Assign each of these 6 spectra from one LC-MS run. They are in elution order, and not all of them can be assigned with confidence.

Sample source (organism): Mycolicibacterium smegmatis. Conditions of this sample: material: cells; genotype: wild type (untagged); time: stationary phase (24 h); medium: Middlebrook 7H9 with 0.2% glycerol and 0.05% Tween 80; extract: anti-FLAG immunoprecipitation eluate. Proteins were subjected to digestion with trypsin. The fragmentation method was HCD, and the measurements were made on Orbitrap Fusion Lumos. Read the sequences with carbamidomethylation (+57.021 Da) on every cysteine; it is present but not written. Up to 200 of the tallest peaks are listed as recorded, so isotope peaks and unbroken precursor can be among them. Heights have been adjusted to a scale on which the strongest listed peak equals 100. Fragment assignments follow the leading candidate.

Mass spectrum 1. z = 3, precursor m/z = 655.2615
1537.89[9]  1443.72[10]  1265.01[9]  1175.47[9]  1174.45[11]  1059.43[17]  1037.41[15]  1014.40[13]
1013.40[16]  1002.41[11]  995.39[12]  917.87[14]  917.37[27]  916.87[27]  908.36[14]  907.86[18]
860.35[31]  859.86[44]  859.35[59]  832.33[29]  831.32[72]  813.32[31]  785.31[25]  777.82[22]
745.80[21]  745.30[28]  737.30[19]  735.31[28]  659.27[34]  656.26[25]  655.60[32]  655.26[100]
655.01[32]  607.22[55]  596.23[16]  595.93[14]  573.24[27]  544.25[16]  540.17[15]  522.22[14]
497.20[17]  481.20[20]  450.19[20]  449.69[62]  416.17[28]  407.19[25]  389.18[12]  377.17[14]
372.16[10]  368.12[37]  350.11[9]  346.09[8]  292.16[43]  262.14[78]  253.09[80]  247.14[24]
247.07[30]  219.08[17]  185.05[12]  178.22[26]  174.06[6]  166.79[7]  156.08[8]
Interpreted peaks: none made
Match: unassigned
Neutral mass: 1962.763 Da

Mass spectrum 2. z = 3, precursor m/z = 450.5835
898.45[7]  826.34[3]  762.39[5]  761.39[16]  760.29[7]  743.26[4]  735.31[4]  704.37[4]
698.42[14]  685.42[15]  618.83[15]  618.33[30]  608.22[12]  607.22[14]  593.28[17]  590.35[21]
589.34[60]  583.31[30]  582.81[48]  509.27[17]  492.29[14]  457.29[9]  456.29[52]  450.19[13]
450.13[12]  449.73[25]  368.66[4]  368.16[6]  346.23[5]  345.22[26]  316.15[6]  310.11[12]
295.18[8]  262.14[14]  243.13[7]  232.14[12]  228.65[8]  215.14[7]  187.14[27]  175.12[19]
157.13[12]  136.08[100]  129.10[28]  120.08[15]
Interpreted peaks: 120.08 [imm(F)], 157.13 [a2], 175.12 [y1], 509.27 [y9^2+], 582.81 [y10^2+], 583.31 [y10^2+ isotope], 618.33 [y11^2+], 618.83 [y11^2+ isotope]
Match: LAFADRNITTAR selected as M+1
Confidence: 0.85
Backbone bonds with an ion: 4 of 11 | Neutral mass: 1348.729 Da (M+1 peak)
Further peaks fit a co-eluting peptide: YGTEHGDPFLGR [z=3] - 232.14 [y2], 345.22 [y3], 492.29 [y4], 589.34 [y5], 704.37 [y6], 760.29 [b7], 761.39 [y7], 898.45 [y8]

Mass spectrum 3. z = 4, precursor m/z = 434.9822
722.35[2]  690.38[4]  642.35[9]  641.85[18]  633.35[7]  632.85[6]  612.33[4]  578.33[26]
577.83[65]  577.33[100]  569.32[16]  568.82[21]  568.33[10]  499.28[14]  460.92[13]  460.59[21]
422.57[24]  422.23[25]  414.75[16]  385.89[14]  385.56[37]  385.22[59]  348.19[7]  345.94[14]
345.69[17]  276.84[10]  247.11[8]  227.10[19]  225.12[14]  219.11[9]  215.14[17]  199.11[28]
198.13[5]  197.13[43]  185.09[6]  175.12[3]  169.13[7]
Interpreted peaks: 169.13 [int(PV-28)], 175.12 [y1], 197.13 [int(PV)], 198.13 [int(PV) isotope], 199.11 [int(PE-28)], 215.14 [a2], 225.12 [b2-18], 227.10 [int(PE)], 276.84 [y6^3+], 345.69 [y11^4+], 345.94 [y11^4+ isotope], 385.22 [y9^3+], 385.56 [y9^3+ isotope], 385.89 [y9^3+ 2nd isotope], 414.75 [y6^2+], 460.59 [y11^3+], 460.92 [y11^3+ isotope], 568.33 [y9-18^2+], 568.82 [y9-17^2+], 569.32 [y9-17^2+ isotope], 577.33 [y9^2+], 577.83 [y9^2+ isotope], 578.33 [y9^2+ 2nd isotope], 632.85 [y10-18^2+], 633.35 [y10-17^2+], 641.85 [y10^2+], 642.35 [y10^2+ isotope], 690.38 [y11^2+]
Match: EIDPEPVEFRPRPR
Confidence: 0.85
Mass error: -0.5 ppm | Backbone bonds with an ion: 5 of 13 | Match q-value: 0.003 | Neutral mass: 1735.900 Da

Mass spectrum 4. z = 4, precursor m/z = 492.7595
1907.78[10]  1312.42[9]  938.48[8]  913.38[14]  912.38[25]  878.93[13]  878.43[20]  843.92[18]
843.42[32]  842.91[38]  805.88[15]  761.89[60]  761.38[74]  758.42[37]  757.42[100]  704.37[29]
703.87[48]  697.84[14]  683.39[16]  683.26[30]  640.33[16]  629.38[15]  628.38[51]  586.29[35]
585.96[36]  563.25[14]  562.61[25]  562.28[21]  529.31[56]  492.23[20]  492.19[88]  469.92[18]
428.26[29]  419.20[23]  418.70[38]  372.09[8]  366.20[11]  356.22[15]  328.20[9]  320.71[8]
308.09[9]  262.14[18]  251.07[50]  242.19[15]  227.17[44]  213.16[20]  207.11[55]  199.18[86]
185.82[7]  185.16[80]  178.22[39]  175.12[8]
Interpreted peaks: 185.16 [a2], 213.16 [b2], 366.20 [y6^2+], 562.28 [b5], 563.25 [int(YDQR)], 585.96 [y14^3+], 586.29 [y14^3+ isotope], 703.87 [y11^2+], 704.37 [y11^2+ isotope], 761.38 [y12^2+], 761.89 [y12^2+ isotope], 842.91 [y13^2+], 843.42 [y13^2+ isotope], 843.92 [y13^2+ 2nd isotope], 878.43 [y14^2+], 878.93 [y14^2+ isotope]
Match: LVAYDQRYDIADRIEK
Confidence: 0.90
Mass error: -1.2 ppm | Backbone bonds with an ion: 5 of 15 | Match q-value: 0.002 | Neutral mass: 1967.009 Da
Further peaks fit a co-eluting peptide: ILEVTGVPR [z=2] - 175.12 [y1], 227.17 [b2], 356.22 [b3], 428.26 [y4], 529.31 [y5], 628.38 [y6], 757.42 [y7]

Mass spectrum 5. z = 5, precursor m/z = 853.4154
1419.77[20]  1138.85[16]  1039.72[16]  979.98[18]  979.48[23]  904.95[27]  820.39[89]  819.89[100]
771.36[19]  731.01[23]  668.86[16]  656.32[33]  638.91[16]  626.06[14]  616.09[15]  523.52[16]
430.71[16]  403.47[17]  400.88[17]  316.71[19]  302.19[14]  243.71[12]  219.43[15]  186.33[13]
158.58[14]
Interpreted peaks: 656.32 [y12^2+], 771.36 [y14^2+], 819.89 [y15^2+], 820.39 [y15^2+ isotope], 904.95 [y17^2+]
Match: QSADAPTEKVTLSSEHEPATEVFGLPTEPGQATPQGDERR
Confidence: 0.60
Neutral mass: 4262.041 Da

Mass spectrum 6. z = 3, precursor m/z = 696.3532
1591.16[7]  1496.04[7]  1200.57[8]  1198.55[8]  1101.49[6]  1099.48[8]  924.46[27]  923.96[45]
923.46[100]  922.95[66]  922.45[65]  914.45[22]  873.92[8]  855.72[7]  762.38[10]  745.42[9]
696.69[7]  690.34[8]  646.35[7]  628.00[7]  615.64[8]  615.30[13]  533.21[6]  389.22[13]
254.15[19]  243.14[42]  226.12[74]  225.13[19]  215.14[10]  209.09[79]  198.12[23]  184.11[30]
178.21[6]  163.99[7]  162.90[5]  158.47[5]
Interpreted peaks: none made
Match: none found
Neutral mass: 2086.038 Da